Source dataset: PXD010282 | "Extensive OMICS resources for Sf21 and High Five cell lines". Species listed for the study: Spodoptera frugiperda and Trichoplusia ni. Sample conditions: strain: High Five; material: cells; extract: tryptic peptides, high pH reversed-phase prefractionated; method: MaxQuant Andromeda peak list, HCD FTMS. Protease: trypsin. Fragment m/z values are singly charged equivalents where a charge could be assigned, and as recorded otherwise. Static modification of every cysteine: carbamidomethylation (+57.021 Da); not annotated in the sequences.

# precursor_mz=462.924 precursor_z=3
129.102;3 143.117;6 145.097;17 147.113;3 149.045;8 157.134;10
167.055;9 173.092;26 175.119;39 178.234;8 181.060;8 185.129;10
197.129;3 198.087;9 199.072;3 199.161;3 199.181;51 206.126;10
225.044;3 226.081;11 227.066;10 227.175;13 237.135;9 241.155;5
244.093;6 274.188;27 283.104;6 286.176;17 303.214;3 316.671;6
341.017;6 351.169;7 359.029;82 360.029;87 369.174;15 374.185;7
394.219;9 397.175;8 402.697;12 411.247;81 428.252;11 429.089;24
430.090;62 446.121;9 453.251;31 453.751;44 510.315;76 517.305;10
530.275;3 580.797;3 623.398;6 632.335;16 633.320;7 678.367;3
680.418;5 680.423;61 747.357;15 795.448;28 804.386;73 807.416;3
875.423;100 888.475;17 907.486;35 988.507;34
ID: LITALAGN(deam)DDVKR
Match confidence: 99%
Modified residues: deamidation on N8 | Chemical formula: C59H103N17O21 | Monoisotopic mass: 1385.7514 Da | Matched intensity: 31% | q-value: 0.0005
Annotation:
175.119 → y1
199.181 → a2
227.175 → b2
244.093 → int AGN(deam)
286.176 → int ITA
303.214 → y2
316.671 → y5++
374.185 → y6++
402.697 → y7++
517.305 → y4
530.275 → y10++
580.797 → y11++
632.335 → y5
747.357 → y6
804.386 → y7
875.423 → y8
988.507 → y9